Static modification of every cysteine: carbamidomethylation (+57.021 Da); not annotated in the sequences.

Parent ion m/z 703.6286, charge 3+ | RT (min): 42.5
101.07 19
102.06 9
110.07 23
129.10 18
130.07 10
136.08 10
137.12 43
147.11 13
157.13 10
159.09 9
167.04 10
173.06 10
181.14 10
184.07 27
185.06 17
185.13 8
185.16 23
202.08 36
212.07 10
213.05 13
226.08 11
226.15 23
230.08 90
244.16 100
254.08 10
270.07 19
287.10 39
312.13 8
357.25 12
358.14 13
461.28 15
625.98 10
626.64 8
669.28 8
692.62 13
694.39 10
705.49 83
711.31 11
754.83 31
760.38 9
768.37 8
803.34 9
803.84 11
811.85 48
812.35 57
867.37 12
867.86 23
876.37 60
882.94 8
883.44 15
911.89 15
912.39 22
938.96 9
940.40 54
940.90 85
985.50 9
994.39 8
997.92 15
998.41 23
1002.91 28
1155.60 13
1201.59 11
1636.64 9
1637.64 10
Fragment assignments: 147.11 y1; 244.16 y2; 357.25 y3; 760.38 y6; 711.31 y11^2; 754.83 y12^2; 811.85 y13^2; 876.37 y14^2; 911.89 y15^2; 940.40 y16^2; 997.92 y17^2; 230.08 b2; 287.10 b3; 358.14 b4; 129.10 y1-H2O; 226.15 y2-H2O; 803.34 y13-NH3^2; 867.37 y14-H2O^2; 867.86 y14-NH3^2; 212.07 b2-H2O; 213.05 b2-NH3; 270.07 b3-NH3; 202.08 a2; 173.06 internal DG; 102.06 Imm-E; 159.09 Imm-W; 803.84 y13-NH3^2 M+1; 812.35 y13^2 M+1; 912.39 y15^2 M+1; 940.90 y16^2 M+1
Ranked matches:
  NDGAENSCTERDGWCLPK, probability 99%
PTMs: only the fixed ones
Molecular formula: C84H129N27O33S2
Calculated mass: 2107.8688 Da
Matched intensity: 62%
Backbone bonds with an ion: 11 of 17
Source protein: General transcription factor 3C polypeptide 5 (GTF3C5, Q9Y5Q8)
Protein's organism: Homo sapiens
Precursor neutral mass: 2107.864 Da

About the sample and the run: The analysed material came from Homo sapiens. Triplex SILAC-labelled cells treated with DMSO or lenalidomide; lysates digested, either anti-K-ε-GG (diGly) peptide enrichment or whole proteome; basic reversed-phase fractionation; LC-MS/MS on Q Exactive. Recorded for this sample: extract: whole proteome; method: triplex SILAC (light/medium/heavy), basic reversed-phase fractionation, Q Exactive; silac mix: light lenalidomide 1 uM, medium lenalidomide 10 uM, heavy DMSO; fraction: 15. Enzyme used for proteolysis: trypsin. These are HCD spectra.